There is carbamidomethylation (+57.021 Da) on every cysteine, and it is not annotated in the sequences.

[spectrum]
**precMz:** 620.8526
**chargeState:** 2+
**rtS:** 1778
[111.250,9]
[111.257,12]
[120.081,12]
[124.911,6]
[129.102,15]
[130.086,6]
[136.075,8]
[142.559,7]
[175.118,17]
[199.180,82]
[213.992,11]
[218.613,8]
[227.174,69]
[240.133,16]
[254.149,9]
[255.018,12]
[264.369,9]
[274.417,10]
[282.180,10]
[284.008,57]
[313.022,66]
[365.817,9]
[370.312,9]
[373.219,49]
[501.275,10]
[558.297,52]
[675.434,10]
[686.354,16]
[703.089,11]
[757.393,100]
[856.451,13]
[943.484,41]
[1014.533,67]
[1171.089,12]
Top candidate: ILASVAQGQPTR
ID confidence: near certain
Modified residues: none; Monoisotopic mass: 1239.6935 Da; Backbone bonds with an ion: 9 of 11; Protein's organism: Homo sapiens; Residues the ladder does not order: P10-T11
Peaks accounted for: y1 175.118 | a2 199.180 | b2 227.174 | y3 373.219 | y4 501.275 | y5 558.297 | y6 686.354 | y7 757.393 | y8 856.451 | y9 943.484 | y10 1014.533

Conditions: Sample source (organism): Homo sapiens. Ions fragmented via HCD.